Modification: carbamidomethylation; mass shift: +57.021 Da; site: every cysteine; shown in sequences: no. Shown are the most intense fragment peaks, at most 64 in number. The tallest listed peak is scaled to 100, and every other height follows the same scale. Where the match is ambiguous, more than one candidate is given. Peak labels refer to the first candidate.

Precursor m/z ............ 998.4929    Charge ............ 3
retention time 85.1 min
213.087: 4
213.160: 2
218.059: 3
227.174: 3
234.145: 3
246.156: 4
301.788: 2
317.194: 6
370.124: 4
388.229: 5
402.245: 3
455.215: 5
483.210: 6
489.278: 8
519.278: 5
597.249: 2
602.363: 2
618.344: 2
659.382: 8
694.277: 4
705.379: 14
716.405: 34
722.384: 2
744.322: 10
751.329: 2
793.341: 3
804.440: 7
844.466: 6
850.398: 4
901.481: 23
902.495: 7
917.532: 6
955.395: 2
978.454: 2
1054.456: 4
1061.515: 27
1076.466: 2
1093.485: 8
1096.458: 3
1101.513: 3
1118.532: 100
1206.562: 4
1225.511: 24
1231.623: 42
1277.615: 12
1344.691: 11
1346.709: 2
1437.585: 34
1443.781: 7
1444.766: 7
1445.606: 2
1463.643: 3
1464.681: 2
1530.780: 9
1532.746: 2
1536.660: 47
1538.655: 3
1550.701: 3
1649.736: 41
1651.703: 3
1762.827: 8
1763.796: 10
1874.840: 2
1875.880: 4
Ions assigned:
213.087,a2
218.059,GC internal
227.174,LI internal
246.156,y2
317.194,y3
370.124,b3
388.229,y4
455.215,a4
483.210,b4
489.278,y5
597.249,b5
602.363,y6
659.382,y7
716.405,y8
744.322,b6
844.466,y9
901.481,y10
1061.515,y11
1096.458,b9
1101.513,y12-NH3
1118.532,y12
1225.511,b10
1231.623,y13
1344.691,y14
1437.585,b12
1536.660,b13
1649.736,b14
1762.827,b15
1875.880,b16
Possible peptides:
1. (pyro)-QEEINFTNHEPDVLILGCGQGGLTAAAR, probability 90%
Mods: cyclisation to pyroglutamate on the N-terminus; Explained intensity: 76%; Bond coverage: 21 of 27; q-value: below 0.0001; Protein match: FAD/NAD(P)-binding domain-containing protein (SMACR_05687, A0A8S8ZW16); Protein positions: 210-237; Taxon: Sordaria macrospora; Order taken from the database: Q1-E3, T7-H9, P11-D12, A27-R28
Probable second peptide in the scan: LVGHDNDVQDLAWSPDNSLLVSVGLDSK (3+), giving b2 213.160, y2 234.145, y5 519.278, y6 618.344, y7 705.379, y8 804.440, y9 917.532, b10 1093.485, b12 1277.615, y13 1346.709

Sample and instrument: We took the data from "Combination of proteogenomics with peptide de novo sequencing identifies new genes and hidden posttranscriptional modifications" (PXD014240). organism=Sordaria macrospora. Sample details: strain: R19027 (wild type); genotype: wild type; genome: PRJNA391581; material: mycelium; time: 7 days; medium: BMM liquid medium; method: trypsin digestion, pH 8. The proteins were cleaved with trypsin.